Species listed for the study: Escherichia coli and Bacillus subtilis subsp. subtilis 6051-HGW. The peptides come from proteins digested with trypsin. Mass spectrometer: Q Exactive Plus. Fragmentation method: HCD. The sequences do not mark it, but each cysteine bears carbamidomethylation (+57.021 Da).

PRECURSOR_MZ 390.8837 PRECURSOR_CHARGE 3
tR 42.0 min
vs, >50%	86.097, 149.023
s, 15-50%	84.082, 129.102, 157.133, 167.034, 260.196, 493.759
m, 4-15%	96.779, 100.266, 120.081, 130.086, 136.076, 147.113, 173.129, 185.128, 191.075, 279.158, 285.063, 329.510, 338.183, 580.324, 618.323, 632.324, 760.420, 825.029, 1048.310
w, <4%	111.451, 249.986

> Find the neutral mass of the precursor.
From (m/z − 1.00728) × 3 we get 1169.629 Da.

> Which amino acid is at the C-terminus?
It is lysine (K).

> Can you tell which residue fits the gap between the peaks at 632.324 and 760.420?
Measured gap 128.096 versus residue mass 128.095: a match to lysine (K).

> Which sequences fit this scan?
IAPEKEQDLK, 99%

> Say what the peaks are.
147.113 y1 | 260.196 y2 | 632.324 y5 | 760.420 y6 | 493.759 y8++ | 329.510 y8+++ | 185.128 b2 | 129.102 y1-H2O | 130.086 y1-NH3 | 157.133 a2 | 84.082 Imm-K-NH3 | 86.097 Imm-L/I